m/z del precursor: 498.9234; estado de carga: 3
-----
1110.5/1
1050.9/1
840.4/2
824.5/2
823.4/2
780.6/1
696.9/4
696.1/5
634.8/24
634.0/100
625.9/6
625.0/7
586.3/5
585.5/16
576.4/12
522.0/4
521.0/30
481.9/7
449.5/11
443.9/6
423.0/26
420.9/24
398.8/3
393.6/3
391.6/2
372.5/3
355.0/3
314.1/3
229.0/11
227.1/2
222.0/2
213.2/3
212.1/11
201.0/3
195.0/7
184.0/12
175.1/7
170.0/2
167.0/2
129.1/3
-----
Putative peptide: NNPESLPQHFRR (prob. 99%)
Elemental formula: C64H99N23O19; Theoretical neutral mass: 1493.7488 Da; Precursor mass error: -0.3 ppm; Matched intensity: 67%; Cleavages seen: 5 of 11; Protein match: LIM domain and actin-binding protein 1 (Lima1, Q9ERG0); Organism: Mus musculus; Stretches of unproven order: S5-L6, P7-R11
Fragment assignments:
m/z 634.0: y10^2
m/z 521.0: y8^2
m/z 423.0: y10^3
m/z 420.9: y6^2
m/z 585.5: y9^2
m/z 576.4: y9-H2O^2
m/z 229.0: b2
m/z 212.1: b2-NH3
m/z 625.0: y10-H2O^2
m/z 175.1: y1
m/z 201.0: a2
m/z 314.1: y2-NH3
m/z 823.4: y6-NH3
m/z 840.4: y6

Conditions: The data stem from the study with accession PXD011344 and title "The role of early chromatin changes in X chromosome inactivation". This one is from Mus musculus. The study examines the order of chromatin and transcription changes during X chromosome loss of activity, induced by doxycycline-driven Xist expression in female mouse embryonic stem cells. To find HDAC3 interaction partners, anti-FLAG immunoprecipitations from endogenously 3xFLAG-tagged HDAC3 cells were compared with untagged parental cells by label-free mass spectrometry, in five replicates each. Sample details: strain: TX1072 female embryonic stem cell line or derived clone; material: embryonic stem cell nuclear extract; extract: anti-FLAG immunoprecipitation, on-bead digest. Digestion was done with trypsin. Recorded with HCD fragmentation (instrument: Orbitrap Fusion). Fragments were measured at unit resolution, so match them within 0.5 m/z.